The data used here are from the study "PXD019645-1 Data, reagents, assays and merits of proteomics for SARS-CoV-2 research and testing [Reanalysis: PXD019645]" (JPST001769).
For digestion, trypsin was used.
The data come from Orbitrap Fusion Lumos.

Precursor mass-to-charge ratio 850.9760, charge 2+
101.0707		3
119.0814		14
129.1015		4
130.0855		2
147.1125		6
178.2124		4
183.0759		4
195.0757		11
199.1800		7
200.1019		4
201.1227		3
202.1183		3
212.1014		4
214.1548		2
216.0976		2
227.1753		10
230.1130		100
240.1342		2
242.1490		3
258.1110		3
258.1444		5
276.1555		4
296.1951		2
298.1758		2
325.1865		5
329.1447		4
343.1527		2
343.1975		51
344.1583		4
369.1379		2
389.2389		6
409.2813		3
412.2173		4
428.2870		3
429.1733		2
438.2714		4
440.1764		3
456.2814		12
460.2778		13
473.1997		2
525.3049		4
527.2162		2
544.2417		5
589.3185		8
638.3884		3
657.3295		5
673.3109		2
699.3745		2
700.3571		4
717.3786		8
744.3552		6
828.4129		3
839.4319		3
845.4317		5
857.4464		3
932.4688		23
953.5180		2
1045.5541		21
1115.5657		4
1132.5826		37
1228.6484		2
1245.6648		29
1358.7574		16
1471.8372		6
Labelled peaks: y1 +K (147.11), y2 +E (276.16), y3 +I (389.24), y4 +A (460.28), y5 +E (589.32), y6 +Q (717.38), y7 +Q (845.43), y8 +S (932.47), y9 +L (1045.55), y10 +S (1132.58), y11 +L (1245.66), y12 +L (1358.76), y13 +I (1471.84), b2 +TQ (230.11), b3 +I (343.20), b4 +L (456.28), y1-H2O (129.10), y1-NH3 (130.09), y2-H2O (258.14), y6-NH3 (700.36), y7-NH3 (828.41), y10-NH3 (1115.57), y11-NH3 (1228.65), b2-H2O (212.10), b3-H2O (325.19), b4-H2O (438.27), b6-H2O (638.39), a2 (202.12), a4 (428.29), IL-CO internal (199.18), LS internal (201.12), QI-CO internal (214.15), SQ internal (216.10), IL internal (227.18), QI internal (242.15), QEA internal (329.14), SQQ internal (344.16), SQQE internal (473.20), immonium Q (101.07)
Matches: {"TQILLSLSQQEAIEK": "firm, 99%"}
Chemical formula: C74H129N19O26; Calculated monoisotopic mass: 1699.9356 Da; Error: +1.1 ppm; Share of listed intensity explained: 82%; Backbone bonds with an ion: 13 of 14; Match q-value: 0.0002; Precursor neutral mass: 1699.937 Da; Stretches of unproven order: T1-Q2